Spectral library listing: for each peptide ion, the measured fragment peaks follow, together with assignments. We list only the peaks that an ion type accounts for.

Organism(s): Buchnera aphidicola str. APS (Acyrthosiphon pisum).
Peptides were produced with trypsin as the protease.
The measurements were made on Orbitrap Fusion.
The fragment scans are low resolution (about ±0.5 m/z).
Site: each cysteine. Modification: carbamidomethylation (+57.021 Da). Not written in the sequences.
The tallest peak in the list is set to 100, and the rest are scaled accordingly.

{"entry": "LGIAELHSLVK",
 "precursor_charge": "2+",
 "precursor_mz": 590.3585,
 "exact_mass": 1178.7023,
 "mz": [129.19,143.23,147.14,246.22,284.29,446.42,505.46,533.76,581.43,583.34,696.46,821.57,825.47,826.36,896.53,897.60,1066.64],
 "abundance": [48,25,43,18,32,27,25,32,13,49,34,16,51,16,100,25,29],
 "ion": ["y1-H2O","a2","y1","y2","b3","y4","y9^2","y10^2","prec-H2O^2","y5","y6","b8","y7","y7 isotope","y8","y8 isotope","y10"]}
How sure: 99%

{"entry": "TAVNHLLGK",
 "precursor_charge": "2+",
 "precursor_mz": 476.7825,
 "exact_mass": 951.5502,
 "mz": [129.13,145.09,147.13,173.12,186.13,204.14,262.22,284.19,317.27,341.22,390.65,426.45,430.38,467.86,495.35,523.29,567.40,636.41,681.48,682.48,749.46,763.46,780.53,781.56,851.59],
 "abundance": [35,100,19,75,14,42,6,9,17,11,30,15,19,15,9,16,22,16,34,9,7,7,45,10,10],
 "ion": ["y1-H2O","a2","y1","b2","y2-H2O","y2","b5^2","y5^2","y3","y6^2","y7^2","y8^2","y4","prec-H2O^2","a5","b5","y5","b6","y6","y6 isotope","b7","y7-NH3","y7","y7 isotope","y8"]}
How sure: 99%